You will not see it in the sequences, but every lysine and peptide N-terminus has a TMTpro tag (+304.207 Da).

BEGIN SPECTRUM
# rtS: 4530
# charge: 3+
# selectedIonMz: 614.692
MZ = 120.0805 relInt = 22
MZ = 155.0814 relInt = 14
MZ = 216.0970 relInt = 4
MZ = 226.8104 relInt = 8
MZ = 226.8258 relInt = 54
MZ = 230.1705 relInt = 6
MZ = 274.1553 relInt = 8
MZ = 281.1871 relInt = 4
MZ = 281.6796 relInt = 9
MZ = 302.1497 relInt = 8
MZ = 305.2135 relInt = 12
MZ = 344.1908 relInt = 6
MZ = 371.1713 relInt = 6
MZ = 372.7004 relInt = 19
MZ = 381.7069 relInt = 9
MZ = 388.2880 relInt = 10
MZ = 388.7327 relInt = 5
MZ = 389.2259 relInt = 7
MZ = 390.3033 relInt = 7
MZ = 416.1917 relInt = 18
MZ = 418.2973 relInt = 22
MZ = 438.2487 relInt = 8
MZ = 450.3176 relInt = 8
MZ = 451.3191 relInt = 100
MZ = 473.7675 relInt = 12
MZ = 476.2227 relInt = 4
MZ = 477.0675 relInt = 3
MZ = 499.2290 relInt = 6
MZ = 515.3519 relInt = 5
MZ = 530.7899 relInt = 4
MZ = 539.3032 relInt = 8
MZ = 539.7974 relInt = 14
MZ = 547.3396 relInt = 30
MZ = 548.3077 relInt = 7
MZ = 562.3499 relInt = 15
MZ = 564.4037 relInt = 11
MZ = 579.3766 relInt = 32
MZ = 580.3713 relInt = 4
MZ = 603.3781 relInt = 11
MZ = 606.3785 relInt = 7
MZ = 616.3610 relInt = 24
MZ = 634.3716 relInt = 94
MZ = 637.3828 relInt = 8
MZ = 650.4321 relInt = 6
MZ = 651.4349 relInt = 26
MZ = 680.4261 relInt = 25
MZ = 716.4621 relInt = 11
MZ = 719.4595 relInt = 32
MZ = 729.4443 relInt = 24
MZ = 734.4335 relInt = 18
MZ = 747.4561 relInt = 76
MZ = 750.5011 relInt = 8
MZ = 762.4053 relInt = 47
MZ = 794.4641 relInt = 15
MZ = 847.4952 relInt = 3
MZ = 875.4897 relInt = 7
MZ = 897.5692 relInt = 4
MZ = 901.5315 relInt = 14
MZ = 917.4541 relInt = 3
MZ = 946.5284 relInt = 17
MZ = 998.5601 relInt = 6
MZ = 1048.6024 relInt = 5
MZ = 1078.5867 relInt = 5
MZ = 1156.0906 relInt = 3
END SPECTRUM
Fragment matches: {"120.08": "imm. F", "155.08": "PG internal", "216.10": "NT internal", "281.68": "y2-NH3 2+", "302.15": "PGF internal", "305.21": "intact tag", "388.73": "y4-H2O 2+", "389.23": "y4-NH3 2+", "390.30": "a1", "416.19": "PGFN internal", "418.30": "b1", "451.32": "y1", "539.30": "y7-H2O 2+", "539.80": "y7-NH3 2+", "547.34": "b2", "548.31": "y7 2+", "562.35": "y2-NH3", "579.38": "y2", "606.38": "a3", "616.36": "b3-H2O", "634.37": "b3", "680.43": "y3", "719.46": "a4", "729.44": "b4-H2O", "747.46": "b4", "794.46": "y4", "901.53": "b6", "998.56": "y6", "1048.60": "b7", "1078.59": "y7-NH3"}
Likeliest peptide: LESIPGFNTQK (99%)
Modified residues: only the fixed ones | Elemental formula: C71[13C]14H138N16[15N]4O24 | Calculated mass: 1841.0544 Da | Explained intensity: 64% | Bonds covered: 10 of 10 | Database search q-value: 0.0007
Looks chimeric with: GQNTGIAFVSLK (3+), giving y2 564.40, y3 651.43, y4 750.50, b5 762.41, b6 875.49, y5 897.57, b7 946.53

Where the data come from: Organism(s): Bdellovibrio bacteriovorus HD100. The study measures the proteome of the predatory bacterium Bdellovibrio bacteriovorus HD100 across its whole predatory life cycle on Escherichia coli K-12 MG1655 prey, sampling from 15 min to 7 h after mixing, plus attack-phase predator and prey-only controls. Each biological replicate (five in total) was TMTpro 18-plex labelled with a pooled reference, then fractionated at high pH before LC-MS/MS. The sample: strain: HD100 and K-12 MG1655; material: cell pellet; genotype: wild type; medium: Ca/HEPES buffer. The peptides come from proteins digested with trypsin. The peptides were measured on Orbitrap Fusion Lumos.